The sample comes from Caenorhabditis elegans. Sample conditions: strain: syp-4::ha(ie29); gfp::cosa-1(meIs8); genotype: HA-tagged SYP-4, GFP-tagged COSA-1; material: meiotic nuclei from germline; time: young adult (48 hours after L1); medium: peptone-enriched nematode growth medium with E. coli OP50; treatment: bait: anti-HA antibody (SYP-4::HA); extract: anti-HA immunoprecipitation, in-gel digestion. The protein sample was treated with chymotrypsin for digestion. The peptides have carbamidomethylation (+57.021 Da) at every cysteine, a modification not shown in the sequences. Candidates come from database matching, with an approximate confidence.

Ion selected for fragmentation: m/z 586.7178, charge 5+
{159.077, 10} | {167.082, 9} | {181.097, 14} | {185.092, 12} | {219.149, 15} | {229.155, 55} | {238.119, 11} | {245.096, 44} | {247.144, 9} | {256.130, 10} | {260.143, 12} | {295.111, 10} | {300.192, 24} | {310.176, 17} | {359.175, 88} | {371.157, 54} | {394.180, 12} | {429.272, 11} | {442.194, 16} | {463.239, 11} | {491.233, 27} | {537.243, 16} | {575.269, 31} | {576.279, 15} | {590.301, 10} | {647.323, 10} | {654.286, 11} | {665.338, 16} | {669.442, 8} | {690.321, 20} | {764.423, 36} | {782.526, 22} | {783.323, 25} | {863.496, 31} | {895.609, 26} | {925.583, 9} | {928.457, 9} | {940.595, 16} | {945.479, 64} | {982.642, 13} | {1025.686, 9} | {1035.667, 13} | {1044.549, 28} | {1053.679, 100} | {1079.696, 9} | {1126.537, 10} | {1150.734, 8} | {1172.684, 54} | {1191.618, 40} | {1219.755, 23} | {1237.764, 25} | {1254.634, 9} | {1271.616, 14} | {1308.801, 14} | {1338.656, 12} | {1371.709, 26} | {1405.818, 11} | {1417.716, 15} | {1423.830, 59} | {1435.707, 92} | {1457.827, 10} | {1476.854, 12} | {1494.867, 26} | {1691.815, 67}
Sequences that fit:
#1 KGGAKKVIISAPSADAPM(ox)FVVGVNHEKY, probability 0.99
Molecular formula: C132H213N35O38S | Monoisotopic mass: 2928.5531 Da | Error: -0.2 ppm | Explained intensity: 62% | Bond coverage: 17 of 27 | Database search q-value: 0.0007 | Stretches of unproven order: K1-V7, V21-V23, H25-E26, K27-Y28
Fragment assignments:
- 1053.679: b(11)
- 1435.707: y(12)
- 945.479: y(8)
- 1423.830: b(15)
- 371.157: int. PSAD
- 245.096: int. PM(ox)
- 1191.618: y(10)
- 1044.549: y(9)
- 491.233: int. PM(ox)FV
- 1371.709: y(12)-64
- 895.609: b(9)
- 1494.867: b(16)
- 1237.764: b(13)
- 1219.755: b(13)-18
- 782.526: b(8)
- 690.321: y(5)
- 310.176: y(2)
- 442.194: int. PSADA
- 219.149: int. FV-28
- 576.279: y(4)
- 1308.801: b(14)
- 982.642: b(10)
- 1035.667: b(11)-18
- 185.092: int. PS
- 1476.854: b(16)-18
- 394.180: int. M(ox)FV
- 1338.656: y(11)
- 238.119: int. SAP-18
- 1405.818: b(15)-18
- 256.130: int. SAP
- 647.323: int. PM(ox)FVVG
- 295.111: int. M(ox)F
- 590.301: int. PM(ox)FVV
- 159.077: int. SA
- 247.144: int. FV
- 1025.686: a(11)
- 928.457: y(8)-17
- 167.082: int. PS-18
- 1150.734: b(12)
- 669.442: b(7)